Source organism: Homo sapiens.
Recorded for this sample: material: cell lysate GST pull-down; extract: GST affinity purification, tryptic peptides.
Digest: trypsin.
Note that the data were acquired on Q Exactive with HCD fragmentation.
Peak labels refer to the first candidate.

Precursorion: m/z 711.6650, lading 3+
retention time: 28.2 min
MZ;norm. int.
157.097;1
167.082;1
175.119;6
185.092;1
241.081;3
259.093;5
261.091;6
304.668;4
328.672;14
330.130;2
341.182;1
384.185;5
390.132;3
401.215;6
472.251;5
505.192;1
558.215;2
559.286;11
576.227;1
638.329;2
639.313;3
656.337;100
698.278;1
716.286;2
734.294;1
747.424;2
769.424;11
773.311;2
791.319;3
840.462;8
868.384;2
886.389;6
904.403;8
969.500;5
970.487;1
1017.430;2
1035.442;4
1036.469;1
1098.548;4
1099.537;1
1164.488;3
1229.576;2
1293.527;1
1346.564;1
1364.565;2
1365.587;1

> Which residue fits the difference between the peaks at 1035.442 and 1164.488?
The distance between the peaks is 129.046, which fits the residue mass of glutamate (E), 129.043.

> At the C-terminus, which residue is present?
Arginine [R].

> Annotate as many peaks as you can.
175.119 (y1 +R) | 401.215 (y3 +PE) | 472.251 (y4 +A) | 559.286 (y5 +S) | 656.337 (y6 +P) | 328.672 (y6^2) | 769.424 (y7 +L) | 840.462 (y8 +A) | 969.500 (y9 +E) | 1098.548 (y10 +E) | 1229.576 (y11 +M) | 505.192 (b6) | 576.227 (b7 +A) | 734.294 (b9 +SA) | 791.319 (b10 +G) | 904.403 (b11 +L) | 1035.442 (b12 +M) | 1164.488 (b13 +E) | 1293.527 (b14 +E) | 1364.565 (b15 +A) | 384.185 (y3-NH3) | 638.329 (y6-H2O) | 639.313 (y6-NH3) | 558.215 (b7-H2O) | 716.286 (b9-H2O) | 773.311 (b10-H2O) | 886.389 (b11-H2O) | 1017.430 (b12-H2O) | 1346.564 (b15-H2O) | 157.097 (internal-PS-CO) | 167.082 (internal-PS-H2O) | 185.092 (internal-PS) | 241.081 (internal-EE-H2O) | 259.093 (internal-EE) | 261.091 (internal-ME) | 330.130 (internal-EEA) | 390.132 (internal-MEE)

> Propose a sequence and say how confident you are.
SSGSGEASAGLMEEALPSAPER, 0.99

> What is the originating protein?
Prolyl hydroxylase EGLN2 (EGLN2, Q96KS0), residues 155 to 176.

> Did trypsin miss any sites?
None were missed.